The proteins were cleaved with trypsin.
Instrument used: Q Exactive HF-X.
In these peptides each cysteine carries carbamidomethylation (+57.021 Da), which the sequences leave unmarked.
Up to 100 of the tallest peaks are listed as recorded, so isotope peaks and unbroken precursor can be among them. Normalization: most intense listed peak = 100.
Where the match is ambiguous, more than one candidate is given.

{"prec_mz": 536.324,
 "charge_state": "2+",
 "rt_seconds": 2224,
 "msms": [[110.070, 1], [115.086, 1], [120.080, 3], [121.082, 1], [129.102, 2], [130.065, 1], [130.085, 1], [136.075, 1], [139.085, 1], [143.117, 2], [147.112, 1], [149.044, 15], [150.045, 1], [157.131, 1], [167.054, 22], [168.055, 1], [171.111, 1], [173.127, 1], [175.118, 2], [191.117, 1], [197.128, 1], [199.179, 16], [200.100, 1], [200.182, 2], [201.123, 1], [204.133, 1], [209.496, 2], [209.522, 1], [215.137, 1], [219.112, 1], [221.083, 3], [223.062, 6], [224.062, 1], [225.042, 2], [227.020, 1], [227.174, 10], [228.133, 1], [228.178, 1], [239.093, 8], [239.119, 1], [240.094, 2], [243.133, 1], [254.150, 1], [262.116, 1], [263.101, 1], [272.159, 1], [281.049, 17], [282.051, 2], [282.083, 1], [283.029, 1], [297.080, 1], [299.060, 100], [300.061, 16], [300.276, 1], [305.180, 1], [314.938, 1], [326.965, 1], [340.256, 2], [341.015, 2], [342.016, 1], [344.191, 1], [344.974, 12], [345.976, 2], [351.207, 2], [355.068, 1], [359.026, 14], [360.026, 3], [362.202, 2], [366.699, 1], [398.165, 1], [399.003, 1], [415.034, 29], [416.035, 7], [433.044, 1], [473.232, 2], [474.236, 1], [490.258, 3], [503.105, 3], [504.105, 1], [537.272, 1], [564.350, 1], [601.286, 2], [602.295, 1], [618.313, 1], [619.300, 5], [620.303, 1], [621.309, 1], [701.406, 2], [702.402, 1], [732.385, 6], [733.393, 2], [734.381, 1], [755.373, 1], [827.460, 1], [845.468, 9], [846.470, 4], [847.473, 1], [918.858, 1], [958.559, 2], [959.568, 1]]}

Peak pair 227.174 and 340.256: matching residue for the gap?
Difference 113.082, in line with leucine or isoleucine (L/I) (residue mass 113.084).

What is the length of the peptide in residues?
The peptide has 10 residues.

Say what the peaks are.
y1-H2O+	129.102
y1-NH3+	130.085
y1+	147.112
a2+	199.179
a2+ M+1	200.182
y2+	204.133
b2+	227.174
b2+ M+1	228.178
y3+	305.180
b3+	340.256
y4-H2O+	344.191
y4+	362.202
y7++	366.699
y5-NH3+	473.232
y5-NH3+ M+1	474.236
y5+	490.258
y6-H2O+	601.286
y6+	619.300
y6+ M+1	620.303
y6+ M+2	621.309
y7+	732.385
y7+ M+1	733.393
y8-H2O+	827.460
y8+	845.468
y8+ M+1	846.470
y8+ M+2	847.473
y9+	958.559
y9+ M+1	959.568

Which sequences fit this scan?
ILLIEQGTGK
Estimated probability: 99%
Could also be: nothing close

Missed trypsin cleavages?
No site was missed.